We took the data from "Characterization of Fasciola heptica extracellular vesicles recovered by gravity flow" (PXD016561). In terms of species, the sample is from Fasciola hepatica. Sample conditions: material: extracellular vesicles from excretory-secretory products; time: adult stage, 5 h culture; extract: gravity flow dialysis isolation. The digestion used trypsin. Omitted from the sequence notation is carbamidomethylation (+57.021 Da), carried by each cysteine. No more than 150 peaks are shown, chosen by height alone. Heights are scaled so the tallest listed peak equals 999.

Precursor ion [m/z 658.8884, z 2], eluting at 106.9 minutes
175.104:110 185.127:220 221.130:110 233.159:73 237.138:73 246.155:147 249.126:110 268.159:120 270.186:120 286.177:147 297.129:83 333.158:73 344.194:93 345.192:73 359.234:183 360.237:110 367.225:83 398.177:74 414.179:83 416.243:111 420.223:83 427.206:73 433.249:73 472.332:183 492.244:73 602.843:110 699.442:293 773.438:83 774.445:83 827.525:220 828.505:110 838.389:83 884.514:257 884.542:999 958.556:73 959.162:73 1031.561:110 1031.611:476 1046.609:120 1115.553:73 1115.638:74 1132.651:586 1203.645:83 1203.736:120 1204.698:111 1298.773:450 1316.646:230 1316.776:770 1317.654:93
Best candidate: IATFGQNLLLAR
Confidence: 0.99
Modifications: none
Formula: C60H101N17O16
Share of listed intensity explained: 57%
Protein match: Beta-1,4-galactosyltransferase (D915_005694, A0A4E0R8Z2)
Organism: Fasciola hepatica
Neutral mass: 1315.762 Da
Order not fixed by the main ion series: I1-A2, N7-L8, A11-R12
Annotation: b2 = 185.127, int TF-CO = 221.130, y2 = 246.155, int TF = 249.126, b3 = 286.177, int FGQ = 333.158, y3 = 359.234, b4 = 433.249, y4 = 472.332, y6 = 699.442, y7 = 827.525, y8 = 884.542, b9 = 958.556, y9 = 1031.611, y10-NH3 = 1115.638, y10 = 1132.651, p = 1316.776